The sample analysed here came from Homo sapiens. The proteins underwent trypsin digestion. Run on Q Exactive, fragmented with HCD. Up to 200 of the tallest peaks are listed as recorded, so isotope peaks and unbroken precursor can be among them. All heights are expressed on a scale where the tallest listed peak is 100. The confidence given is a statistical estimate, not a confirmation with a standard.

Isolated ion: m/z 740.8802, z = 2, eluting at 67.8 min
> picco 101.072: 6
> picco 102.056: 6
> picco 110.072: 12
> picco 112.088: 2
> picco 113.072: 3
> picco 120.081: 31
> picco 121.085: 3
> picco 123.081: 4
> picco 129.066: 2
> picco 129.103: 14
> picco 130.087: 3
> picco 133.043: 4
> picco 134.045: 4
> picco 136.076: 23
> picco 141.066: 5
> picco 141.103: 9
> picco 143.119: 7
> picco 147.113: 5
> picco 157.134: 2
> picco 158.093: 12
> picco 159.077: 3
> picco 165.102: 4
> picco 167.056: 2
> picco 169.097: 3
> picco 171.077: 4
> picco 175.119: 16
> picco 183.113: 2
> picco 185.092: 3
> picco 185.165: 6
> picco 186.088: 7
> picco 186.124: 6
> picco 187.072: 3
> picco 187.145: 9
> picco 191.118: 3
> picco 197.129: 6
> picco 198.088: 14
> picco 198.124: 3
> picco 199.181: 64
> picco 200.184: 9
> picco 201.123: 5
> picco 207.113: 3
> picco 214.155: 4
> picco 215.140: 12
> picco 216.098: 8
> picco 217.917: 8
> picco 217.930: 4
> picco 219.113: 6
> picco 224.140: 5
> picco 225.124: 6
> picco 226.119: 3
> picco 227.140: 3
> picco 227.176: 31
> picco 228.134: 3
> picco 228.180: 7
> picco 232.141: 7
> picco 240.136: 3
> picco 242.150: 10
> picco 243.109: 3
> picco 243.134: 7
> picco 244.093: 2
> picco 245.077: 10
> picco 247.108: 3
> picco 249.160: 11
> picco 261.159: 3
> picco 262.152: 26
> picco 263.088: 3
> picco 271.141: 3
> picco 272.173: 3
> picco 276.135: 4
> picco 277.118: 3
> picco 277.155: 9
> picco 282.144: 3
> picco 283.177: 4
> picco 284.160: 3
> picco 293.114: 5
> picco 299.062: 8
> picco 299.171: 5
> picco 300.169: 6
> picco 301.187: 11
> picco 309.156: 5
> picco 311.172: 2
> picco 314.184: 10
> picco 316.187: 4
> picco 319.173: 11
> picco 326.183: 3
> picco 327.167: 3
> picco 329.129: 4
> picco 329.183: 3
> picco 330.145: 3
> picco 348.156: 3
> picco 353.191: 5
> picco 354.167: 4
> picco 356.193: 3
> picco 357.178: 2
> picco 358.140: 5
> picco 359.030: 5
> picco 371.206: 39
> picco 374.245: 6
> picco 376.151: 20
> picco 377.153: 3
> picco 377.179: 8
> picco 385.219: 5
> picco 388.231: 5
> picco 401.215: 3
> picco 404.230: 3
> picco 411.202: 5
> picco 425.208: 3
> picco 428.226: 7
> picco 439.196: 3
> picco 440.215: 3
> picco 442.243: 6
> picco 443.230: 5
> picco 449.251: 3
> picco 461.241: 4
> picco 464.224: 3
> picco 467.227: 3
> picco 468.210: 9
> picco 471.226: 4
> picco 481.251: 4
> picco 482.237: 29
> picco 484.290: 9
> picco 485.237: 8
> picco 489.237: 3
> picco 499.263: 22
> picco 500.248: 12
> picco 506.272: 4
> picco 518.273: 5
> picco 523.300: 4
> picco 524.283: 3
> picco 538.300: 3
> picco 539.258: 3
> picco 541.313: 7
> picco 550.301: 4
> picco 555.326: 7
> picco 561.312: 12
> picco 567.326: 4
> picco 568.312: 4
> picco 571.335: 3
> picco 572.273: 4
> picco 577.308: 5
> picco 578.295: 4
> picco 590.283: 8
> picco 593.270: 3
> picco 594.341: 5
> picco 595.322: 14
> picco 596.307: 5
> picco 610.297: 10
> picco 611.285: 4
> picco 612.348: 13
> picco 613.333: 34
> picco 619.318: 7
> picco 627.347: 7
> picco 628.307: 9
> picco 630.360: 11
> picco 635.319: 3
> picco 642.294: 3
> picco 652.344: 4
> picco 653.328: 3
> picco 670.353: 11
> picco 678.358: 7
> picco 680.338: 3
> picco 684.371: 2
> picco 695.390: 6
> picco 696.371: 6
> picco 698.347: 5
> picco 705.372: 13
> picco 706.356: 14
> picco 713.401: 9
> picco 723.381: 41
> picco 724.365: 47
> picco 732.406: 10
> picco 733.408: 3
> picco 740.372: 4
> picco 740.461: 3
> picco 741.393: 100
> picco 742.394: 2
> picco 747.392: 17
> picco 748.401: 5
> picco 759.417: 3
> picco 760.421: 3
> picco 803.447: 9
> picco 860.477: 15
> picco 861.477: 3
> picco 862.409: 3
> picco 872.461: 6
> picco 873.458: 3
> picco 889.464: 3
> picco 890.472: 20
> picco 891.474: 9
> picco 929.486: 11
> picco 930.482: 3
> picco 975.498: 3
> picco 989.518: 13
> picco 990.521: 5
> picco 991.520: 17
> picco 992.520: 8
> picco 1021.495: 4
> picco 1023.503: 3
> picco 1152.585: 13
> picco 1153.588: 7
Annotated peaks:
immonium E: 102.056
immonium R-NH3: 112.088
immonium Y: 136.076
b2-H2O: 141.066
y1-NH3: 158.093
b2: 159.077
y1: 175.119
b3-H2O: 198.088
b3: 216.098
y2: 232.141
a4: 301.187
b4-H2O: 311.172
y3: 319.173
b4: 329.183
y4: 561.312
y10-NH3^2: 653.328
y5: 747.392
y5 M+1: 748.401
y6: 860.477
y6 M+1: 861.477
y7: 989.518
y7 M+1: 990.521
y8: 1152.585
y8 M+1: 1153.588
Match: GTGLYELWK[GG]SGR
Reliability: 0.90
Runners-up: none in contention
Mass error: -0.8 ppm | Explained intensity: 14% | Cleavages seen: 10 of 11 | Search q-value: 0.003 | Protein match: Elongator complex protein 3 (ELP3, Q9H9T3) | Residues: 325-336 | Organism: Homo sapiens | Observed mass: 1479.746 Da